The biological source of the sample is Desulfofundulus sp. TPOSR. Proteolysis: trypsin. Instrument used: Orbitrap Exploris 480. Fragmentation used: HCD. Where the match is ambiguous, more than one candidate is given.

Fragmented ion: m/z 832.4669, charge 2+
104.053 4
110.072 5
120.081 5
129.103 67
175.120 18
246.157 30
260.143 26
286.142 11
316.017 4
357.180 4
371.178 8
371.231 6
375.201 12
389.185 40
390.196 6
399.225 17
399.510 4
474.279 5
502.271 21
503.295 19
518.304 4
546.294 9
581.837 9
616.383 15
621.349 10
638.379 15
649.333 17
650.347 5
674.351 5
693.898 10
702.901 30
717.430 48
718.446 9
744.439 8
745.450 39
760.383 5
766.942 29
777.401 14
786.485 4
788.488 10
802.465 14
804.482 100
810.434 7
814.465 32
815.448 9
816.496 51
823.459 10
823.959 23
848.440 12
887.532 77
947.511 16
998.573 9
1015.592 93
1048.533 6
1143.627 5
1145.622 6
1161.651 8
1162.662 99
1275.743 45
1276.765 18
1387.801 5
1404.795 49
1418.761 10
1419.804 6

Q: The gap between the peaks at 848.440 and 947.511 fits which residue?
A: Subtraction gives 99.071, which matches the residue mass of valine (V) (99.068).

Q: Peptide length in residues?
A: Peptide length = 14 residues.

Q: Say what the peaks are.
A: immonium M at 104.053 | immonium F at 120.081 | y1 at 175.120 | y2 at 246.157 | b2 at 260.143 | b3-H2O at 371.178 | int(KEL) at 371.231 | y3 at 375.201 | b3 at 389.185 | a4 at 474.279 | b4 at 502.271 | y4 at 503.295 | y10++ at 581.837 | y5 at 616.383 | a5 at 621.349 | y11++ at 638.379 | b5 at 649.333 | y12-H2O++ at 693.898 | y12++ at 702.901 | y6 at 717.430 | b6-NH3 at 760.383 | y13++ at 766.942 | b6 at 777.401 | y7 at 816.496 | prec-H2O++ at 823.459 | prec-NH3++ at 823.959 | b7 at 848.440 | y8 at 887.532 | b8 at 947.511 | y9-NH3 at 998.573 | y9 at 1015.592 | b9 at 1048.533 | b10-H2O at 1143.627 | y10-NH3 at 1145.622 | b10 at 1161.651 | y10 at 1162.662 | y11 at 1275.743 | y12 at 1404.795 | b12 at 1418.761

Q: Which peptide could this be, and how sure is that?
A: MKELFQAVTIKEAR - confident, 99%

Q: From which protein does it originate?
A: Molybdopterin molybdenumtransferase (SAMN02745219_01156, A0A1M6E9V3, Desulfofundulus thermosubterraneus), residues 1 to 14.

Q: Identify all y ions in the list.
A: y1, y2, y3, y4, y5, y6, y7, y8, y9, y10, y11, y12 and y13.

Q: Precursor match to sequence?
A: Since the calculated m/z is 832.4636, the error works out to +3.9 ppm.